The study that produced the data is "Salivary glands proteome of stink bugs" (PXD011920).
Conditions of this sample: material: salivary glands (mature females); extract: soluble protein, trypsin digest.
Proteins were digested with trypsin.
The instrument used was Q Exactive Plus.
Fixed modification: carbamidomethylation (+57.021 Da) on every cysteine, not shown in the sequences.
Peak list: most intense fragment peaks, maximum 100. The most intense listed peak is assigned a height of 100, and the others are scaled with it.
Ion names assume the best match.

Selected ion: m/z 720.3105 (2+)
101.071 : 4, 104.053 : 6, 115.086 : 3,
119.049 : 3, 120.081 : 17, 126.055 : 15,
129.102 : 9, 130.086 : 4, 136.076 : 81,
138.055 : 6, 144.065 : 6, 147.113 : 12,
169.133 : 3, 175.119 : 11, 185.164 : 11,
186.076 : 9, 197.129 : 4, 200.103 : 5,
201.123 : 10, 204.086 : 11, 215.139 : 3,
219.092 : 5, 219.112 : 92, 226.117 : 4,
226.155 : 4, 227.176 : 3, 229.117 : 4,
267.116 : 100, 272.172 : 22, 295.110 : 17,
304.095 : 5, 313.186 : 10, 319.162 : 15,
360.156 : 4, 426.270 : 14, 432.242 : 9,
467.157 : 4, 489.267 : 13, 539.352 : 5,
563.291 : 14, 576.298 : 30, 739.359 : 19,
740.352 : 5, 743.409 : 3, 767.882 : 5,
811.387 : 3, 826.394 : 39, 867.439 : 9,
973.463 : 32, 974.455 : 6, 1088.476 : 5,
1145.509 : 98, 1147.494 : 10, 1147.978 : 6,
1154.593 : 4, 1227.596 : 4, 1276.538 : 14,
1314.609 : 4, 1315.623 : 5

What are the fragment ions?
147.113 [y(1)], 319.162 [y(3)], 432.242 [y(4)], 489.267 [y(5)], 576.298 [y(6)], 739.359 [y(7)], 826.394 [y(8)], 973.463 [y(9)], 1088.476 [y(10)], 1145.509 [y(11)], 1276.538 [y(12)], 295.110 [b(2)], 467.157 [b(4)], 129.102 [y(1)-18], 130.086 [y(1)-17], 267.116 [a(2)], 304.095 [internal MGD], 104.053 [imm. M], 120.081 [imm. F], 136.076 [imm. Y]

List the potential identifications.
YMGDFSYSGLGDK
Match confidence: 99%

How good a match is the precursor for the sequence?
Calculated m/z 720.3110 implies an error of -0.7 ppm.

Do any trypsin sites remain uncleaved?
It has none.